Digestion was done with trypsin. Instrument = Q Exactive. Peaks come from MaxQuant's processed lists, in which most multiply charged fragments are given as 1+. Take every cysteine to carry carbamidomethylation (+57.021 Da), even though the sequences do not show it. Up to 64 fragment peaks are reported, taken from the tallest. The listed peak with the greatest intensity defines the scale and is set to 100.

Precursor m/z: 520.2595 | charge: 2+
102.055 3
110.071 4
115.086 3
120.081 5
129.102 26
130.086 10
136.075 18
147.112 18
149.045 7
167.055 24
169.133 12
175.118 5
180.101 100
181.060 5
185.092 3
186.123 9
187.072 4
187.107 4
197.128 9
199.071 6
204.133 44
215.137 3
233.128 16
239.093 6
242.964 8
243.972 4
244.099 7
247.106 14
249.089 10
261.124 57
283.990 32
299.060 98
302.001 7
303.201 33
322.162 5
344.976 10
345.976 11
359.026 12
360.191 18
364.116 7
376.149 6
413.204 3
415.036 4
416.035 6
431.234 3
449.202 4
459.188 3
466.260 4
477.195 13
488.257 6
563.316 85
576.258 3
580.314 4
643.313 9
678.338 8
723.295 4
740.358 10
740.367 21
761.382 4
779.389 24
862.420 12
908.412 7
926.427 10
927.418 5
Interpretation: IM[Oxidation]TDPYVGK 99%
PTMs: oxidation on M2
Molecular formula: C46H74N10O15S
Theoretical neutral mass: 1038.5056 Da
Precursor error: -1.1 ppm
Bond coverage: 8 of 8
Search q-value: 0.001
Observed mass: 1038.504 Da
Order not shown by the fragments: none
Peaks accounted for:
ion	m/z
y1-H2O	129.10
y1-NH3	130.09
imm(Y)	136.08
y1	147.11
y2-H2O	186.12
y2-NH3	187.11
b2-CH4SO	197.13
y2	204.13
a2	233.13
b2	261.12
y3	303.20
int PYV	360.19
int M[Oxidation]TD	364.12
int DPY	376.15
b4-CH4SO	413.20
a4	449.20
b4-H2O	459.19
y4	466.26
b4	477.20
p-CH4SO^2+	488.26
y5	563.32
y6	678.34
y7-H2O	761.38
y7	779.39
y8-CH4SO	862.42
y8-H2O	908.41
y8	926.43